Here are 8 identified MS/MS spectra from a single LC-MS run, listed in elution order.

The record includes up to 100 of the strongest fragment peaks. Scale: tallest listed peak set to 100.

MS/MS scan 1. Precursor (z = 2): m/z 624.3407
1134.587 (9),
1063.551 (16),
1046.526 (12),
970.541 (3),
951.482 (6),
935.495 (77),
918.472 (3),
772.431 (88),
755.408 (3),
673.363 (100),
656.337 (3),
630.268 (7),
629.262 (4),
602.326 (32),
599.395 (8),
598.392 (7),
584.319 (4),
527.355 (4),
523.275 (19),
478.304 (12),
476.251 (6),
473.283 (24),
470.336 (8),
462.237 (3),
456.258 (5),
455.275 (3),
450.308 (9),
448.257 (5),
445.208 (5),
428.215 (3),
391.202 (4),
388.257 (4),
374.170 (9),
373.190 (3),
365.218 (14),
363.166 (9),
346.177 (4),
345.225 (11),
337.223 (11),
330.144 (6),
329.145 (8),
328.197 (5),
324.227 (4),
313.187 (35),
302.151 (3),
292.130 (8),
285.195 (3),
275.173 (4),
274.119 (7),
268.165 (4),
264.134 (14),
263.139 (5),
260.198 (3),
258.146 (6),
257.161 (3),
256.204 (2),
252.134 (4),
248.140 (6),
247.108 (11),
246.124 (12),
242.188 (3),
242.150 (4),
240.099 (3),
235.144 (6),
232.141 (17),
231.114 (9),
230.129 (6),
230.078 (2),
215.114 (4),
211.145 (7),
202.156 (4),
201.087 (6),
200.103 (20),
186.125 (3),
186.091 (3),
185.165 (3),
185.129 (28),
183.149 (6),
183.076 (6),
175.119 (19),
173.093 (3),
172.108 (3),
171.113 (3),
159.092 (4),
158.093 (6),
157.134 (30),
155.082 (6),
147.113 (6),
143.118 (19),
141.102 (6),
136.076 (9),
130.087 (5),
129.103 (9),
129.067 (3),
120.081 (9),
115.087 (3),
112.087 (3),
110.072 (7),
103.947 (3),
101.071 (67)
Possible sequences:
1. LAQYVAEQLGR (0.99)
Chemical formula: C55H90N16O17 | Matched intensity: 71% | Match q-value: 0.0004 | Observed mass: 1246.667 Da | Order taken from the database: none
Peak labels: 673.363 (y(6)), 772.431 (y(7)), 935.495 (y(8)), 101.071 (imm(Q)), 313.187 (b(3)), 602.326 (y(5)), 157.134 (a(2)), 185.129 (b(2)), 473.283 (y(4)), 200.103 (int AQ), 175.119 (y(1)), 143.118 (int VA-CO), 523.275 (y(9)-H2O++), 232.141 (y(2)), 1063.551 (y(9)), 264.134 (int QY-CO), 1046.526 (y(9)-NH3), 345.225 (y(3)), 363.166 (int AQY), 136.076 (imm(Y)), 1134.587 (y(10)), 329.145 (int AEQ), 292.130 (int QY), 158.093 (y(1)-NH3), 235.144 (int YV-CO), 476.251 (b(4)), 183.076 (int AE-H2O), 201.087 (int AE), 456.258 (y(4)-NH3), 328.197 (y(3)-NH3), 448.257 (a(4)), 263.139 (int YV), 242.150 (int QL), 584.319 (y(5)-H2O), 215.114 (y(2)-NH3), 172.108 (int AQ-CO), 656.337 (y(6)-NH3), 455.275 (y(4)-H2O), 285.195 (a(3)), 112.087 (imm(R-NH3)), 918.472 (y(8)-NH3), 755.408 (y(7)-NH3), 171.113 (int VA), 428.215 (int VAEQ), 462.237 (int AQYV), 173.093 (int AE-CO)

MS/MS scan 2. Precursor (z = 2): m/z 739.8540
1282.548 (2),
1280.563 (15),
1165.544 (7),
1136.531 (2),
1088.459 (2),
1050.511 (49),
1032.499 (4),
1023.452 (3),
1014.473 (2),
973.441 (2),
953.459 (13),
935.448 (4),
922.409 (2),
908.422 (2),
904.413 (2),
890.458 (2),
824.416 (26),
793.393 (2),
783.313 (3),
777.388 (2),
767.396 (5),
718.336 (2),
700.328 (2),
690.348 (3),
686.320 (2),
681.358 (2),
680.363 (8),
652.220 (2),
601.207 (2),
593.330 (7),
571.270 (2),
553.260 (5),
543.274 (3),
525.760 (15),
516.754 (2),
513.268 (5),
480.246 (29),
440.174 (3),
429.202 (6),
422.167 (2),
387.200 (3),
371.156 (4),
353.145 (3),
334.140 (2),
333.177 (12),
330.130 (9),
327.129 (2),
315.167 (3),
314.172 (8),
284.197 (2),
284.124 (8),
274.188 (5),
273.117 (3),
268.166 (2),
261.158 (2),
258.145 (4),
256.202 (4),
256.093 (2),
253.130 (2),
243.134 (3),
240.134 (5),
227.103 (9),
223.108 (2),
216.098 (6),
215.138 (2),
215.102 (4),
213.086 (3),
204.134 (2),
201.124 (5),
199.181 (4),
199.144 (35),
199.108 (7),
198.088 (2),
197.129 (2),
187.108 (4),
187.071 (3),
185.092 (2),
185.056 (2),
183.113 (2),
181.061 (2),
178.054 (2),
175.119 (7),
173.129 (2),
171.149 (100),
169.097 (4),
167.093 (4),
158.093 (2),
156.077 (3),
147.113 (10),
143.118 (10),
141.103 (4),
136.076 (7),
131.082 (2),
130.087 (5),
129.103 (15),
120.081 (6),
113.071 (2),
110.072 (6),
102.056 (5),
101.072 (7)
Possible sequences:
1. VVDDPEGSSIFGEK (0.99)
Chemical formula: C64H99N15O25 | Matched intensity: 72% | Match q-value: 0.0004 | Observed mass: 1477.693 Da | Order taken from the database: G12-E13
Peak labels: 171.149 (a(2)), 1050.511 (y(10)), 199.144 (b(2)), 480.246 (y(4)), 824.416 (y(8)), 525.760 (y(10)++), 1280.563 (y(12)), 129.103 (y(1)-H2O), 953.459 (y(9)), 333.177 (y(3)), 147.113 (y(1)), 330.130 (int VDD), 227.103 (int PE), 314.172 (b(3)), 284.124 (int PEG), 680.363 (y(6)), 593.330 (y(5)), 1165.544 (y(11)), 199.108 (int PE-CO), 120.081 (imm(F)), 429.202 (b(4)), 130.087 (y(1)-NH3), 767.396 (y(7)), 102.056 (imm(E)), 201.124 (int SI), 258.145 (y(2)-H2O), 1032.499 (y(10)-H2O), 935.448 (y(9)-H2O), 215.102 (int VD), 371.156 (int PEGS), 187.108 (int VD-CO), 187.071 (int EG), 315.167 (y(3)-H2O), 213.086 (int DP), 185.092 (int DP-CO), 261.158 (int IF), 516.754 (y(10)-H2O++), 173.129 (int SI-CO), 183.113 (int SI-H2O), 334.140 (int FGE), 571.270 (int PEGSSI)

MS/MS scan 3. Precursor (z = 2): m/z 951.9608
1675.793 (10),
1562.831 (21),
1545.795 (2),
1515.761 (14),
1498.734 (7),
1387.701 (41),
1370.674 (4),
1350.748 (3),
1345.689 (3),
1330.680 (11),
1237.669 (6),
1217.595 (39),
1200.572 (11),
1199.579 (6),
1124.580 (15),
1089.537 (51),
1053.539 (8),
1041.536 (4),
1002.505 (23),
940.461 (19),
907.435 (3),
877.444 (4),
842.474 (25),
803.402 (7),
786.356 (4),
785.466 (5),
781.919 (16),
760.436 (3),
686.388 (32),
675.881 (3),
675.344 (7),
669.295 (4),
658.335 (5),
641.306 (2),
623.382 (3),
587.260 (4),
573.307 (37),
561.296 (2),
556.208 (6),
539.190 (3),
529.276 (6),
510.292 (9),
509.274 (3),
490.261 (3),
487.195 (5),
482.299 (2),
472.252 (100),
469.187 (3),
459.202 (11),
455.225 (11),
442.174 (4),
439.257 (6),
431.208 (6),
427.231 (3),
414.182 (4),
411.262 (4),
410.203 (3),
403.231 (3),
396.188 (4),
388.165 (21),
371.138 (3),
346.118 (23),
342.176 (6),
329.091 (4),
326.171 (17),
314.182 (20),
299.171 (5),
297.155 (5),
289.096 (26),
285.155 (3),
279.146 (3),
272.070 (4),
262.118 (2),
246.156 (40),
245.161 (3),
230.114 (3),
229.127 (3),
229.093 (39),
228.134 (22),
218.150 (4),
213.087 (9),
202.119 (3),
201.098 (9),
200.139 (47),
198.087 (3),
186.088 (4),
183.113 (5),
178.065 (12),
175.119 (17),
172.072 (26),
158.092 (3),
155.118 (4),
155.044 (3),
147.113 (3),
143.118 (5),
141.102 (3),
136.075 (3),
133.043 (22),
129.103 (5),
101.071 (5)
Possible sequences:
1. NIC(cam)QGLQSC(cam)GVLTPEAR (0.99)
Chemical formula: C77H131N25O27S2 | Matched intensity: 58% | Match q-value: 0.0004 | Observed mass: 1901.907 Da | Order taken from the database: N1-I2, G10-V11, L12-T13, P14-E15
Peak labels: 472.252 (y(4)), 1089.537 (y(10)), 200.139 (a(2)), 1387.701 (y(13)), 246.156 (y(2)), 1217.595 (y(11)), 686.388 (y(6)), 289.096 (int C(cam)Q), 842.474 (y(8)), 1002.505 (y(9)), 346.118 (int C(cam)QG), 133.043 (imm(C(cam))), 228.134 (b(2)), 388.165 (b(3)), 175.119 (y(1)), 1515.761 (y(14)), 455.225 (y(4)-NH3), 1200.572 (y(11)-NH3), 459.202 (int IC(cam)QG), 1330.680 (y(12)), 1675.793 (y(15)), 1498.734 (y(14)-NH3), 1199.579 (y(11)-H2O), 299.171 (int QGL), 101.071 (imm(Q)), 186.088 (int QG), 1370.674 (y(13)-NH3), 411.262 (int VLTP), 371.138 (b(3)-NH3), 158.092 (y(1)-NH3), 229.127 (y(2)-NH3), 427.231 (int QGLQ)

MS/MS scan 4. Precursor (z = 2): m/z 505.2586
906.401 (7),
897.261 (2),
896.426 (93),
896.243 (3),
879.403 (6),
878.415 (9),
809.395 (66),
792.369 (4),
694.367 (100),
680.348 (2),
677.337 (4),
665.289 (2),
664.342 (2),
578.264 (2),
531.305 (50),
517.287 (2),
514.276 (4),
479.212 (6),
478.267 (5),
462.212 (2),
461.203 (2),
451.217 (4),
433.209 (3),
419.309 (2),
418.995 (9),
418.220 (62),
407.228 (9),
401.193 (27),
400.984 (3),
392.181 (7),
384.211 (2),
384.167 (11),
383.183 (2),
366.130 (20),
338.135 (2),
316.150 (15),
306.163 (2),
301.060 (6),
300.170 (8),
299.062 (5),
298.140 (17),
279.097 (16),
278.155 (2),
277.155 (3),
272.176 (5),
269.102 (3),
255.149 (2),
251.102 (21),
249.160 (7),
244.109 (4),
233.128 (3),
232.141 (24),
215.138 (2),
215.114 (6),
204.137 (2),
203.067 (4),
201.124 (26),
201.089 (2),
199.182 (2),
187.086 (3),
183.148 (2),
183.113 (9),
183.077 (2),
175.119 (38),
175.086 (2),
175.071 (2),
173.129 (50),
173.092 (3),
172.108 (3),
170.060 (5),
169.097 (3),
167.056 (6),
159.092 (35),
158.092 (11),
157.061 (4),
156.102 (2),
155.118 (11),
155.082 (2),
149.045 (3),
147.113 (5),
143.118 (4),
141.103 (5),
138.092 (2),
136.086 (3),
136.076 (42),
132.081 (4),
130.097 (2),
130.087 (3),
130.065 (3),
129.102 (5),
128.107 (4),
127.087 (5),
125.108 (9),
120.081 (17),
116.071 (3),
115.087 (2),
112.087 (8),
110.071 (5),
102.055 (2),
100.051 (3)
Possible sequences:
1. LSDYLWGR (0.99)
Chemical formula: C47H68N12O13 | Matched intensity: 77% | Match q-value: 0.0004 | Observed mass: 1008.503 Da | Order taken from the database: none
Peak labels: 694.367 (y(5)), 896.426 (y(7)), 809.395 (y(6)), 418.220 (y(3)), 531.305 (y(4)), 173.129 (a(2)), 136.076 (imm(Y)), 175.119 (y(1)), 159.092 (imm(W)), 401.193 (y(3)-NH3), 201.124 (b(2)), 232.141 (y(2)), 251.102 (int DY-CO), 366.130 (int SDY), 298.140 (b(3)-H2O), 279.097 (int DY), 316.150 (b(3)), 158.092 (y(1)-NH3), 183.113 (b(2)-H2O), 878.415 (y(7)-H2O), 300.170 (int LW), 112.087 (imm(R-NH3)), 392.181 (int DYL), 249.160 (int YL-CO), 215.114 (y(2)-NH3), 479.212 (b(4)), 879.403 (y(7)-NH3), 272.176 (int LW-CO), 514.276 (y(4)-NH3), 203.067 (int SD), 451.217 (a(4)), 244.109 (int WG), 792.369 (y(6)-NH3), 677.337 (y(5)-NH3), 277.155 (int YL), 175.071 (int SD-CO), 578.264 (int DYLW), 461.203 (b(4)-H2O)

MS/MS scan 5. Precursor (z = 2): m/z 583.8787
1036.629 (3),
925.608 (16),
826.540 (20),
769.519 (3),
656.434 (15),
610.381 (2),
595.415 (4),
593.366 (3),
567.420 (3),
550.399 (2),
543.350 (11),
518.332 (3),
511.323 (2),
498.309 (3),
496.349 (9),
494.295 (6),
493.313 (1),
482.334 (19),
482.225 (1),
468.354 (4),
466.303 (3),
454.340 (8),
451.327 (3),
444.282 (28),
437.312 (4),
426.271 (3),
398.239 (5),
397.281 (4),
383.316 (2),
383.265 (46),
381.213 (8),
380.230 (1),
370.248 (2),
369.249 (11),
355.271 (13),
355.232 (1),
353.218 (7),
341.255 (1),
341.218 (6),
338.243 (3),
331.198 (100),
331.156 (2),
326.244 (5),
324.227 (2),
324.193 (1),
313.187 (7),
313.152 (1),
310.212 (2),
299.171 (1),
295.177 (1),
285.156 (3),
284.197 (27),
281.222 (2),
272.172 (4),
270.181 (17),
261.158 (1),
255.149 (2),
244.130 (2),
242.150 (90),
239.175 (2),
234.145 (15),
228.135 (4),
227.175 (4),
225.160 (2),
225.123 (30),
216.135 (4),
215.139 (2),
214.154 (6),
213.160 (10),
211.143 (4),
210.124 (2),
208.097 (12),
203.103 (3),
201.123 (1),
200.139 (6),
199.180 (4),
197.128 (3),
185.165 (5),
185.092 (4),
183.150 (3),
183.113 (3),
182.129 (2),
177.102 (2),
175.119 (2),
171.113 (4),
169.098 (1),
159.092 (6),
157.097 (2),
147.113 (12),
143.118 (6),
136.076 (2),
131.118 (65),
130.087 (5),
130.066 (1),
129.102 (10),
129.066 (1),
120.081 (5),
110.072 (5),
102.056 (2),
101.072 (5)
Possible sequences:
1. LQVGIIVLPSK (0.99)
Chemical formula: C55H99N13O14 | Matched intensity: 69% | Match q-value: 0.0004 | Observed mass: 1165.743 Da | Order taken from the database: L1-Q2
Peak labels: 331.198 (y(3)), 242.150 (b(2)), 383.265 (int VGII), 225.123 (b(2)-NH3), 444.282 (y(4)), 284.197 (int GII), 826.540 (y(8)), 270.181 (int VGI), 925.608 (y(9)), 234.145 (y(2)), 656.434 (y(6)), 147.113 (y(1)), 543.350 (y(5)), 213.160 (int IV), 129.102 (y(1)-H2O), 381.213 (b(4)-NH3), 313.187 (y(3)-H2O), 214.154 (a(2)), 200.139 (int QV-CO), 341.218 (b(3)), 143.118 (int GI-CO), 494.295 (b(5)-NH3), 130.087 (y(1)-NH3), 185.165 (int IV-CO), 326.244 (int IIV), 398.239 (b(4)), 101.072 (imm(Q)), 199.180 (int II-CO), 185.092 (int PS), 227.175 (int II), 216.135 (y(2)-H2O), 211.143 (int LP), 171.113 (int GI), 228.135 (int QV), 769.519 (y(7)), 426.271 (y(4)-H2O), 518.332 (y(10)-H2O++), 183.150 (int LP-CO), 285.156 (int QVG), 157.097 (int VG), 370.248 (a(4)), 310.212 (int VLP), 511.323 (b(5)), 380.230 (b(4)-H2O), 493.313 (b(5)-H2O), 324.193 (b(3)-NH3)

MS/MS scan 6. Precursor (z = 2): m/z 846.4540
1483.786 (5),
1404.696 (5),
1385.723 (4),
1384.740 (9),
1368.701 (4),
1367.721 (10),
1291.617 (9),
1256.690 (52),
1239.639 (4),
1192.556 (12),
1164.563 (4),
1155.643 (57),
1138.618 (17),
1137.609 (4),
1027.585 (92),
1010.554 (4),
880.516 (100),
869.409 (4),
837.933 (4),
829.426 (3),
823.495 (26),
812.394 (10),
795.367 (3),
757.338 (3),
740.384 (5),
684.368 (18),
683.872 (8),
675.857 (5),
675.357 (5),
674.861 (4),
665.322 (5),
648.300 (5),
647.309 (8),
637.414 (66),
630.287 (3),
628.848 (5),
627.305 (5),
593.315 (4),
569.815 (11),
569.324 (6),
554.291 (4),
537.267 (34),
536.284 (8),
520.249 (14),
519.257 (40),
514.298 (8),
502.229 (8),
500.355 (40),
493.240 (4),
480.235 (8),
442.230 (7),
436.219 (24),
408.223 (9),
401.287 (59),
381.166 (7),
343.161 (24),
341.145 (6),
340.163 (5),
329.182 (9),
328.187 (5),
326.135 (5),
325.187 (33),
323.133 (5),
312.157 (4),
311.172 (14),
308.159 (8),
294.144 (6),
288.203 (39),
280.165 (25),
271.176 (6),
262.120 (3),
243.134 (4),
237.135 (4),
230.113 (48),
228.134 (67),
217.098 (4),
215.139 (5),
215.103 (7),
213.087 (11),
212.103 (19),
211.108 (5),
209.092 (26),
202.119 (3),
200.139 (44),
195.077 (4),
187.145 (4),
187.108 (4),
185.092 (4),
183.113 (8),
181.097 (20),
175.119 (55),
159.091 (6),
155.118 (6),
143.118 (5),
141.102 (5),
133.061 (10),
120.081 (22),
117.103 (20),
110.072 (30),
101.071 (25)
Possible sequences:
1. (pyro)-QPVQTQFGWHVILR (0.99)
Chemical formula: C80H118N22O19 | Matched intensity: 82% | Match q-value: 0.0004 | Observed mass: 1690.893 Da | Order taken from the database: Q1-P2
Peak labels: 880.516 (y(7)), 1027.585 (y(8)), 228.134 (int VQ), 637.414 (y(5)), 401.287 (y(3)), 1155.643 (y(9)), 175.119 (y(1)), 1256.690 (y(10)), 230.113 (int QT), 200.139 (int VQ-CO), 500.355 (y(4)), 519.257 (b(5)-H2O), 288.203 (y(2)), 537.267 (b(5)), 325.187 (int PVQ), 110.072 (imm(H)), 209.092 (b(2)), 823.495 (y(6)), 101.071 (imm(Q)), 280.165 (a(3)), 436.219 (b(4)), 120.081 (imm(F)), 181.097 (a(2)), 212.103 (int QT-H2O), 684.368 (y(11)-NH3++), 1138.618 (y(9)-NH3), 311.172 (int VQT-H2O), 1192.556 (b(10)), 569.815 (y(9)-NH3++), 812.394 (b(7)), 1367.721 (y(11)-NH3), 408.223 (a(4)), 1291.617 (b(11)), 1384.740 (y(11)), 329.182 (int VQT), 480.235 (int GWHV), 647.309 (b(6)-H2O), 683.872 (y(11)-H2O++), 308.159 (b(3)), 514.298 (y(8)++), 381.166 (int GWH), 271.176 (y(2)-NH3), 159.091 (imm(W)), 628.848 (y(10)++), 648.300 (b(6)-NH3), 1404.696 (b(12)), 665.322 (b(6)), 237.135 (int HV), 1164.563 (a(10)), 869.409 (b(8)), 1010.554 (y(8)-NH3), 837.933 (precursor-NH3++), 554.291 (int PVQTQ), 202.119 (int QT-CO), 795.367 (b(7)-NH3)

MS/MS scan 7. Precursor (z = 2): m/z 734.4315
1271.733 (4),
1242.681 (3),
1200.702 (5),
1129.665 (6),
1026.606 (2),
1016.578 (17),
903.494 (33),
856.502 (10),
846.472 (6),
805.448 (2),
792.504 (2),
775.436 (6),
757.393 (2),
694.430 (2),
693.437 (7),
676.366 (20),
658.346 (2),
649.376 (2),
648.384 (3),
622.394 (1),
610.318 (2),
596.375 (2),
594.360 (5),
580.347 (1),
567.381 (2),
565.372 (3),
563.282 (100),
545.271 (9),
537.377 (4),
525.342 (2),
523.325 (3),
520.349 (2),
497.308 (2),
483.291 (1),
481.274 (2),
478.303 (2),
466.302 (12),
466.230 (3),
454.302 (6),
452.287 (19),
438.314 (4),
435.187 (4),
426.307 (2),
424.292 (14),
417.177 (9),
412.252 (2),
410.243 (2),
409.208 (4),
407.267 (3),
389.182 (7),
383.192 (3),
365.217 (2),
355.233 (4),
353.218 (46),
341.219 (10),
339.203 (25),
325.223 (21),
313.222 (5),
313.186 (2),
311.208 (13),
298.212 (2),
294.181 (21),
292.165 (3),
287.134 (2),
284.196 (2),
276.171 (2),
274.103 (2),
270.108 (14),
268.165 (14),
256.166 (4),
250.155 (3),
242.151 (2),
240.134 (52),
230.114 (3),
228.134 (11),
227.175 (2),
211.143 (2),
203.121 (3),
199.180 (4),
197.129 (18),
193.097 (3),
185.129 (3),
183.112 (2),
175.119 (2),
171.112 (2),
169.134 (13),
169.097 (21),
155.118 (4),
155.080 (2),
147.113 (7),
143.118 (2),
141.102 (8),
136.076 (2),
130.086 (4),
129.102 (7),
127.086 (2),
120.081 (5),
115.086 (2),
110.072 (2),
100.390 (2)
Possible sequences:
1. VPAALIGAVLPGDFK (0.99)
Chemical formula: C70H114N16O18 | Matched intensity: 81% | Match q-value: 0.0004 | Observed mass: 1466.848 Da | Order taken from the database: V1-P2
Peak labels: 563.282 (y(5)), 240.134 (int PAA), 353.218 (int PAAL), 903.494 (y(9)), 339.203 (b(4)), 294.181 (y(2)), 169.097 (int PA), 676.366 (y(6)), 452.287 (b(5)), 197.129 (b(2)), 1016.578 (y(10)), 268.165 (b(3)), 424.292 (a(5)), 270.108 (int PGD), 311.208 (a(4)), 169.134 (a(2)), 466.302 (int PAALI), 228.134 (int GAV), 341.219 (int IGAV), 417.177 (int PGDF), 545.271 (y(5)-H2O), 141.102 (int PA-CO), 147.113 (y(1)), 129.102 (y(1)-H2O), 693.437 (b(8)), 1129.665 (y(11)), 775.436 (y(7)), 846.472 (y(8)), 120.081 (imm(F)), 1200.702 (y(12)), 537.377 (a(6)), 199.180 (int LI-CO), 1271.733 (y(13)), 355.233 (int ALIG), 409.208 (y(3)), 130.086 (y(1)-NH3), 256.166 (int AAL), 383.192 (int LPGD), 466.230 (y(4)), 565.372 (b(6)), 250.155 (b(3)-H2O), 523.325 (int PAALIG), 185.129 (int AL), 276.171 (y(2)-H2O), 298.212 (int ALI), 242.151 (int IGA), 792.504 (b(9)), 227.175 (int LI), 284.196 (int LIG), 143.118 (int IG-CO), 171.112 (int IG), 211.143 (int LP), 155.080 (int PG), 127.086 (int PG-CO), 622.394 (b(7))

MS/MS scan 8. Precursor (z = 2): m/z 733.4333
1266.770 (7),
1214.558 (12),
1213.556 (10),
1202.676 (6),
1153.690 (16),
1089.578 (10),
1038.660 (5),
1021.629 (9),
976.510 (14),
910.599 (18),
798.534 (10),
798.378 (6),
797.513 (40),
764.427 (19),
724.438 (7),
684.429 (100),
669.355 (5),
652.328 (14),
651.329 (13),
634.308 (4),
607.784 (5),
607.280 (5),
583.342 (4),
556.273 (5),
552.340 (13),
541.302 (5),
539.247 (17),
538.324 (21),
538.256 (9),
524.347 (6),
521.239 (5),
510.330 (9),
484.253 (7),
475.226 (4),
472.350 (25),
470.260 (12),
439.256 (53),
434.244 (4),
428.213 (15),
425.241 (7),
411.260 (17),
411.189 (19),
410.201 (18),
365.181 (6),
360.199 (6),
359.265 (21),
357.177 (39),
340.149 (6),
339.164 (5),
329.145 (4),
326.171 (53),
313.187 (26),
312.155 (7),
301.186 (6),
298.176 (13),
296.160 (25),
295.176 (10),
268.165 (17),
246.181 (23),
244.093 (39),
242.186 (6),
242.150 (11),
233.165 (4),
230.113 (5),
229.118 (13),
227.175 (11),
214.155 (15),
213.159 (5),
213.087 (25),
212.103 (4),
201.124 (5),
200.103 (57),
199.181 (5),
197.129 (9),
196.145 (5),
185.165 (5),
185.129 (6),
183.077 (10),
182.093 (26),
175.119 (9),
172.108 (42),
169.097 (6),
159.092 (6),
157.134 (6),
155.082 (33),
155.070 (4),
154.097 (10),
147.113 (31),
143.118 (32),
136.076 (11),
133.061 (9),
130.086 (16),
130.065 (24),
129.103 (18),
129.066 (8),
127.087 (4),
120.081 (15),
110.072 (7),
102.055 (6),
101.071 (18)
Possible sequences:
1. QAIDQLLPDILVK (0.99)
Chemical formula: C67H116N16O20 | Matched intensity: 68% | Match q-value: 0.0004 | Observed mass: 1464.852 Da | Order taken from the database: Q1-A2, P8-D9
Peak labels: 684.429 (y(6)), 200.103 (b(2)), 326.171 (int LPD), 439.256 (int LLPD), 172.108 (a(2)), 797.513 (y(7)), 357.177 (int IDQ), 244.093 (int DQ), 147.113 (y(1)), 182.093 (b(2)-H2O), 313.187 (b(3)), 213.087 (int PD), 472.350 (y(4)), 296.160 (b(3)-NH3), 246.181 (y(2)), 538.324 (int PDILV), 359.265 (y(3)), 411.189 (b(4)-NH3), 764.427 (b(7)-H2O), 410.201 (b(4)-H2O), 910.599 (y(8)), 129.103 (y(1)-H2O), 101.071 (a(1)), 539.247 (b(5)-NH3), 1153.690 (y(10)), 130.086 (y(1)-NH3), 428.213 (b(4)), 214.155 (int QL-CO), 652.328 (b(6)-NH3), 976.510 (b(9)-H2O), 229.118 (int ID), 470.260 (int IDQL), 242.150 (int QL), 227.175 (int LL), 183.077 (b(2)-NH3), 295.176 (b(3)-H2O), 1021.629 (y(9)-NH3), 1266.770 (y(11)), 1202.676 (b(11)-H2O), 157.134 (int AI-CO), 185.129 (int AI), 185.165 (int LV-CO), 669.355 (b(6)), 1038.660 (y(9)), 199.181 (int LL-CO), 201.124 (int ID-CO), 556.273 (b(5)), 213.159 (int LV)

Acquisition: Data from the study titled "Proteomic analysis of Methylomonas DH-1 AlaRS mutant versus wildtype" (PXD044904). The analysed material came from Methylomonas sp. Cell lysate proteins (100 µg) in TEAB reduced with DTT, alkylated with IAA, trypsin-digested, desalted on Oasis HLB; nanoLC on PepMap C18 50 cm, 130 min gradient; Q Exactive Plus positive mode, data-dependent top 12. Sample conditions: strain: DH-1; material: cells; medium: nitrate mineral salts medium with 20% methane. The proteins underwent trypsin digestion. Instrument used: Q Exactive Plus. Fragmentation used: HCD.